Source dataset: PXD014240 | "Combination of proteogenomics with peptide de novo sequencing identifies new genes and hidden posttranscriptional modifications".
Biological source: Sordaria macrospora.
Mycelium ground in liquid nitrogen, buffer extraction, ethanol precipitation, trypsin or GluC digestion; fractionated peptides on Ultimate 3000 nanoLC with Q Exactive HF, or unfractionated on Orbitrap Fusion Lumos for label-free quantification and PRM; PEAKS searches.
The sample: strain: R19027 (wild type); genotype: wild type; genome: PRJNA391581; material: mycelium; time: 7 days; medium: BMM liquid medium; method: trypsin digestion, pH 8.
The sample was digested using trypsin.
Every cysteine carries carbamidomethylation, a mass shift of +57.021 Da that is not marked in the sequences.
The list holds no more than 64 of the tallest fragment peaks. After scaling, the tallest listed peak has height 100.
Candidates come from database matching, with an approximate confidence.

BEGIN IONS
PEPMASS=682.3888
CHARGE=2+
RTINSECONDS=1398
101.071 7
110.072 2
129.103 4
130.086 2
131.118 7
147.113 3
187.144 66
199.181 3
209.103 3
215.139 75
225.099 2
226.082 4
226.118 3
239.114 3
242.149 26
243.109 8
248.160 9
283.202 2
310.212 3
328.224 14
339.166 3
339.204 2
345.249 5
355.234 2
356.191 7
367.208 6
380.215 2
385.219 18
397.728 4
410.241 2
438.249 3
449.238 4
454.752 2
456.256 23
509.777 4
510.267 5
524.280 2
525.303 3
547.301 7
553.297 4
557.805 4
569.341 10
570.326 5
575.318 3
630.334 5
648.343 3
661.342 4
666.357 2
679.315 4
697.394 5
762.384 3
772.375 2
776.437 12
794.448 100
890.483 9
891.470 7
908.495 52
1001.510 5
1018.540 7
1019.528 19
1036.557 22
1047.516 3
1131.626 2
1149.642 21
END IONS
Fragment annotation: y1 +K at 147.113; y2 +T at 248.160; y3 +H at 385.219; y4 +A at 456.256; y5 +I at 569.341; y6 +Q at 697.394; y7 +P at 794.448; y7²⁺ at 397.728; y8 +N at 908.495; y8²⁺ at 454.752; y9 +Q at 1036.557; y10 +L at 1149.642; y10²⁺ at 575.318; b2 +TL at 215.139; b3 +L at 328.224; b5 +QN at 570.326; y1-H2O at 129.103; y1-NH3 at 130.086; y3-H2O at 367.208; y4-H2O at 438.249; y7-H2O at 776.437; y8-H2O at 890.483; y8-NH3 at 891.470; y9-H2O at 1018.540; y9-NH3 at 1019.528; y9-H2O²⁺ at 509.777; y9-NH3²⁺ at 510.267; y10-H2O at 1131.626; b3-H2O at 310.212; b5-NH3 at 553.297; a2 at 187.144; internal-AH at 209.103; internal-PQ at 226.118; internal-HT at 239.114; internal-LQ at 242.149; internal-QN at 243.109; internal-PQI at 339.204; internal-LLQ at 355.234; internal-LQN at 356.191; internal-PQIA at 410.241; internal-PQIAH at 547.301; internal-PQIAHT at 648.343; immonium Q at 101.071; immonium H at 110.072
Putative IDs:
- TLLQNPQIAHTK	99%
Formula: C60H102N18O18
Theoretical neutral mass: 1362.7619 Da
Intensity explained: 90%
Backbone bonds with an ion: 10 of 11
Protein: PX domain-containing protein (SMACR_01604, A0A8S9A2C1)
Measured neutral mass: 1362.763 Da